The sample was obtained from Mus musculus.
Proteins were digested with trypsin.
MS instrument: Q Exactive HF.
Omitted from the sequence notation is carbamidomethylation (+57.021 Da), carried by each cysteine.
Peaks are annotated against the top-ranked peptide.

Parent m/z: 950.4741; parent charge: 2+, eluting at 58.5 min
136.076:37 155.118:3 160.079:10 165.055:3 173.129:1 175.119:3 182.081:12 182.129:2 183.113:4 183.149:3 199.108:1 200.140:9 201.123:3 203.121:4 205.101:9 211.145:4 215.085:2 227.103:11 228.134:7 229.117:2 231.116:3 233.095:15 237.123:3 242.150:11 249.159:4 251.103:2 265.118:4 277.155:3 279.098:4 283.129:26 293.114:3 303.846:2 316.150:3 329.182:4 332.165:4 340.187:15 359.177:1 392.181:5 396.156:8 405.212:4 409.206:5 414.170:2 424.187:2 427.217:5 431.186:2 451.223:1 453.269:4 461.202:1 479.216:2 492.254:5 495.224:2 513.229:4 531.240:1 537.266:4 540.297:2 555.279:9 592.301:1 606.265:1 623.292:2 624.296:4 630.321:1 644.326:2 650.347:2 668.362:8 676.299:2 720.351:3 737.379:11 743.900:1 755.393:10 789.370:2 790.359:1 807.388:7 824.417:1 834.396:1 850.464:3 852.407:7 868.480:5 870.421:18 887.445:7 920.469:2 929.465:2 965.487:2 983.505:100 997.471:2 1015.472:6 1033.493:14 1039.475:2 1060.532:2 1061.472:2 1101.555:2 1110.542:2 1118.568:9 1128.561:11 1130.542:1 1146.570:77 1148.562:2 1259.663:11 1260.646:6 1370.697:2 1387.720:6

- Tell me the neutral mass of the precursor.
  1898.934 Da, the result of (m/z minus 1.00728) times 2.

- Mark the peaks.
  {"y1 +Y": 182.081, "y2 +T": 283.129, "y3 +M": 414.170, "b2 +IP": 211.145, "b3 +E": 340.187, "b4 +L": 453.269, "b5 +S": 540.297, "b6 +Q": 668.362, "b7 +S": 755.393, "b8 +L": 868.480, "b9 +D": 983.505, "b10 +Y": 1146.570, "b11 +I": 1259.663, "b12 +Q": 1387.720, "y2-H2O": 265.118, "y3-H2O": 396.156, "y4-H2O": 495.224, "y5-H2O": 623.292, "b6-H2O": 650.347, "b7-H2O": 737.379, "b8-H2O": 850.464, "b9-H2O": 965.487, "b10-H2O": 1128.561, "b12-NH3": 1370.697, "a2": 183.149, "a10": 1118.568, "int. LS-CO": 173.129, "int. LS-H2O": 183.113, "int. PE-CO": 199.108, "int. QV-CO": 200.140, "int. LS": 201.123, "int. VM-CO": 203.121, "int. MT-CO": 205.101, "int. MT-H2O": 215.085, "int. PE": 227.103, "int. QV": 228.134, "int. LD": 229.117, "int. VM": 231.116, "int. MT": 233.095, "int. IQ": 242.150, "int. YI-CO": 249.159, "int. DY-CO": 251.103, "int. YI": 277.155, "int. DY": 279.098, "int. SLD": 316.150, "int. LSQ": 329.182, "int. VMT": 332.165, "int. QVM": 359.177, "int. LDY": 392.181, "int. YIQ": 405.212, "int. PELS": 427.217, "int. SLDY": 479.216, "int. PELSQ": 555.279, "immonium Y": 136.076}

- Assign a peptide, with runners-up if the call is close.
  {"IPELSQSLDYIQVMTY": 0.99}

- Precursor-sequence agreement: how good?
  Computed m/z 950.4741, giving 0.0 ppm error.

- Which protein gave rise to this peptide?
  Chitinase-like protein 3 (Chil3, O35744), residues 197 to 212; number of other genes with the same peptide: 1.

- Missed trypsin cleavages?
  No missed sites.

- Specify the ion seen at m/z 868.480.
  What appears at m/z 868.480 is b8, namely the first 8 residues (IPELSQSL), charge 1+.